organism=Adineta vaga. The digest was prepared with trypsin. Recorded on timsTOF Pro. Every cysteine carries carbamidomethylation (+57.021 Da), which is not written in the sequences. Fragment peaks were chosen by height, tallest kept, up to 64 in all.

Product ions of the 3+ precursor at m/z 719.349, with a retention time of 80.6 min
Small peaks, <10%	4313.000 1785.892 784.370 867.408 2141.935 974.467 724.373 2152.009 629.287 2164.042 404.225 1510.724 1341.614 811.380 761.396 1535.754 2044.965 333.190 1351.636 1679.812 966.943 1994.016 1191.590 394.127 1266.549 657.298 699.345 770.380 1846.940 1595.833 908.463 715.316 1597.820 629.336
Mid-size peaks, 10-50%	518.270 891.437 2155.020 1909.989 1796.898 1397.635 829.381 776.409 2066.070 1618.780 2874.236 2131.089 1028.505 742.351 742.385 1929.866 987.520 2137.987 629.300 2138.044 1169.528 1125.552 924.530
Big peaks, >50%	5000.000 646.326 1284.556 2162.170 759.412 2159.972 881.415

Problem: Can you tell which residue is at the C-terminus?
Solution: R (arginine).

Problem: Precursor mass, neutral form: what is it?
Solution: The expression (m/z − 1.00728) × 3 evaluates to 2155.025 Da.

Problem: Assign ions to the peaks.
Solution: 333.19 (y3), 404.23 (y4), 518.27 (y5), 646.33 (y6), 759.41 (y7), 987.52 (y9), 629.34 (b5), 776.41 (b6), 891.44 (b7), 1169.53 (b9), 1284.56 (b10), 1397.64 (b11), 1510.72 (b12), 629.30 (y6-NH3), 742.39 (y7-NH3), 1266.55 (b10-H2O), 811.38 (b13-NH3^2+), 394.13 (int DYD)

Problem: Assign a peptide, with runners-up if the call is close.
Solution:
* FRPDLFDYDDILQNASAR: secure, 99%

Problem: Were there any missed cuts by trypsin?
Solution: Missed sites: 0.